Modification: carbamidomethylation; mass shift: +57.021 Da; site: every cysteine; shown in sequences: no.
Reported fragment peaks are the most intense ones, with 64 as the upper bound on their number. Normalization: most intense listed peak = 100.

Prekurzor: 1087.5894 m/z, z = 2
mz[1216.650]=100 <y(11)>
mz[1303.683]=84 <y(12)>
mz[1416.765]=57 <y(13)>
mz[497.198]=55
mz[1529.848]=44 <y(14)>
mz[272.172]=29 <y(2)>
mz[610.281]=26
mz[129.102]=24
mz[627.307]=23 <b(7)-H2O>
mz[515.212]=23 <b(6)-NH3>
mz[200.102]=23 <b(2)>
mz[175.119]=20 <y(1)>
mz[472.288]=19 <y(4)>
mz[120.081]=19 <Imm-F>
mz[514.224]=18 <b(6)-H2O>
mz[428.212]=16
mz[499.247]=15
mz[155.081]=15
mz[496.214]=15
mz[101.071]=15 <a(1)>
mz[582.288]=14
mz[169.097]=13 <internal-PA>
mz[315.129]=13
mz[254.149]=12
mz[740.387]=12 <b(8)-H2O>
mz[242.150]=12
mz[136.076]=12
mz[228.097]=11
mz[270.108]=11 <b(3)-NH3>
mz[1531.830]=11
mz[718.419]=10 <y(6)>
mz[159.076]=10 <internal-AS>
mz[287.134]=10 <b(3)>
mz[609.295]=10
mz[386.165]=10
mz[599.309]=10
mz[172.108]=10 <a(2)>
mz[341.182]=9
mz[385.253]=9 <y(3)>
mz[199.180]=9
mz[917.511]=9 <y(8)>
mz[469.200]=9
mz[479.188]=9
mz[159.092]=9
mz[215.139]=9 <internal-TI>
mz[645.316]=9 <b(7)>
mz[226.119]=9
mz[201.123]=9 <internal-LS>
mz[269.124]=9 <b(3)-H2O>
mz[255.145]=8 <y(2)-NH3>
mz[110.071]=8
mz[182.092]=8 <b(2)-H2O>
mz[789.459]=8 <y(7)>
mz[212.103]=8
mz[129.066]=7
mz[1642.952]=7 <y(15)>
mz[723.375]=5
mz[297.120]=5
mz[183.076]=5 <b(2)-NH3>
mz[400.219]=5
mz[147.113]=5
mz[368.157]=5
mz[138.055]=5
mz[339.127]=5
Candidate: QASSGTIILSPAMQAFVSLPR
Confidence in the match: very strong
Not ruled out: -
Mods: none
Error: +3.6 ppm
Intensity explained: 62%
Bonds covered: 14 of 20
From protein: Nck-associated protein 1-like (NCKAP1L, P55160)
Measured neutral mass: 2173.164 Da
Order not fixed by the main ion series: Q1-A2, S4-T6, P11-M13, F16-V17

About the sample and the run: Material from Homo sapiens was analysed. Sample conditions: material: peripheral blood mononuclear cells; treatment: untreated control; extract: nuclear proteins; method: Q Exactive LC-MS/MS. Digestion protease: trypsin. The experiment used HCD for fragmentation.